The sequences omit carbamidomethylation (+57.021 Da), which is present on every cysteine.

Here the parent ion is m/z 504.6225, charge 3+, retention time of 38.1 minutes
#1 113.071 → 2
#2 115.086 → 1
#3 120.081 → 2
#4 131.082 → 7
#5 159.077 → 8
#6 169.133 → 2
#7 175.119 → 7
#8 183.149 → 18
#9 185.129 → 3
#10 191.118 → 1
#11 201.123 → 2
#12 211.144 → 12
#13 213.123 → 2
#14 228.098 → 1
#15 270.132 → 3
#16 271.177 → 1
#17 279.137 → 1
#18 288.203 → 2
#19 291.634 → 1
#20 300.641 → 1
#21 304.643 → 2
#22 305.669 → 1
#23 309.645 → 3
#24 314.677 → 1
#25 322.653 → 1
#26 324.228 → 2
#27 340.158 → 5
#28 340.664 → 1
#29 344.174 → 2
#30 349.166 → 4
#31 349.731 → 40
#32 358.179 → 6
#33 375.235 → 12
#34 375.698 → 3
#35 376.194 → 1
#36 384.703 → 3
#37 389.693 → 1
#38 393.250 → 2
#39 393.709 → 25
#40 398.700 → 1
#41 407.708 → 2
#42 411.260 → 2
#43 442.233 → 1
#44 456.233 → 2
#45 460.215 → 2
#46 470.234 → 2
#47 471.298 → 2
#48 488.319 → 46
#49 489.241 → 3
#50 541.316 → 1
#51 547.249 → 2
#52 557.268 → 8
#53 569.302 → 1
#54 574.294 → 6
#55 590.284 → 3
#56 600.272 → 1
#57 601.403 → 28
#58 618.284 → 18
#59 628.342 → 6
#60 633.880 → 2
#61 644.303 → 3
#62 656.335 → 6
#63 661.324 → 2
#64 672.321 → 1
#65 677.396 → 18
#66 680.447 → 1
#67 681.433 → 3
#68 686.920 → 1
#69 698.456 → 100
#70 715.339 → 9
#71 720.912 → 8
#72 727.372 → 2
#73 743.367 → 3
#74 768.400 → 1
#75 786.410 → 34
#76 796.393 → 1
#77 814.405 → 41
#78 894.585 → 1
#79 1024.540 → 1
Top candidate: ASSSREPVPLLSIR (almost certain, 99%)
PTMs: none; Chemical formula: C65H114N20O21; Bond coverage: 12 of 13; Order not fixed by the main ion series: S4-R5
Ion assignments: {"131.082": "a2", "159.077": "b2", "175.119": "y1", "183.149": "internal PL-CO", "201.123": "internal LS", "211.144": "internal PL", "228.098": "b3-H2O", "271.177": "y2-NH3", "288.203": "y2", "300.641": "b6-H2O^2+", "309.645": "b6^2+", "324.228": "internal PLL", "349.166": "b7-H2O^2+", "349.731": "y6^2+", "375.235": "y3", "398.700": "b8-H2O^2+", "407.708": "b8^2+", "411.260": "internal PLLS", "456.233": "b9^2+", "460.215": "internal SSRE", "470.234": "internal SREP", "488.319": "y4", "489.241": "b5", "600.272": "b6-H2O", "601.403": "y5", "618.284": "b6", "633.880": "y11^2+", "677.396": "y12^2+", "680.447": "y6-H2O", "681.433": "y6-NH3", "698.456": "y6", "715.339": "b7", "720.912": "y13^2+", "786.410": "a8", "796.393": "b8-H2O", "814.405": "b8", "894.585": "y8", "1024.540": "b10"}

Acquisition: Experimental condition: run type: standard. Fragmentation was done with HCD. The sample consists of synthetic peptides.